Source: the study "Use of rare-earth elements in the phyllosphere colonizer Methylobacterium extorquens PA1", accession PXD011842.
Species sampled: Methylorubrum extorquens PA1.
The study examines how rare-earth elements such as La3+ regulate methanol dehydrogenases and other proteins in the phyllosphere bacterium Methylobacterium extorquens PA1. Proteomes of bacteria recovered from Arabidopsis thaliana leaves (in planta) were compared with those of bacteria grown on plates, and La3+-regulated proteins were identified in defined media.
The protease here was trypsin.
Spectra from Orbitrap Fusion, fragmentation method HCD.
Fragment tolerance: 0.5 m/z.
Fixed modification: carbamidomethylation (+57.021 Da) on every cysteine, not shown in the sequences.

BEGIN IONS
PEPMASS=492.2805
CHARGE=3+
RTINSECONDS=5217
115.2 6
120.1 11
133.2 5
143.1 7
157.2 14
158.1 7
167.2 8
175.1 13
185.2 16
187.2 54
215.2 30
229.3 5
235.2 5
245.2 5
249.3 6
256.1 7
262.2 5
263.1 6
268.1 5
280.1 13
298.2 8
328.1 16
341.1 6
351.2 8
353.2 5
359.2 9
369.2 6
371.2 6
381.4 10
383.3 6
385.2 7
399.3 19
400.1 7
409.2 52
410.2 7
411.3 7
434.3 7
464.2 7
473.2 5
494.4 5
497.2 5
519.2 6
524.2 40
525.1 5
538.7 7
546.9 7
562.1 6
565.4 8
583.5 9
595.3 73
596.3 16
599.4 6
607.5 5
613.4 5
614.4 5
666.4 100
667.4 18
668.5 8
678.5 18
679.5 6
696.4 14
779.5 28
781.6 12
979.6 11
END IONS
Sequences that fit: {"TLIAPSILAADFSR": "tentative, 50%", "TLLAPSILAADFSR": "tentative, 50%"}
These differ only by I and L, which have the same mass.
Annotation, taking the likeliest candidate: 120.1 (imm. F) | 157.2 (y1-H2O) | 175.1 (y1) | 187.2 (a2) | 215.2 (b2) | 245.2 (y2-NH3) | 262.2 (y2) | 298.2 (y5^2) | 328.1 (b3) | 381.4 (y7-H2O^2 or b4-H2O) | 399.3 (b4) | 400.1 (b4 M+1) | 409.2 (y3) | 410.2 (y3 M+1) | 524.2 (y4) | 525.1 (y4 M+1) | 538.7 (y10^2) | 565.4 (b6-H2O or y11-H2O^2) | 583.5 (b6) | 595.3 (y5) | 596.3 (y5 M+1) | 607.5 (b12^2) | 666.4 (y6) | 667.4 (y6 M+1) | 678.5 (y13-H2O^2 or b7-H2O) | 696.4 (b7) | 779.5 (y7) | 979.6 (y9)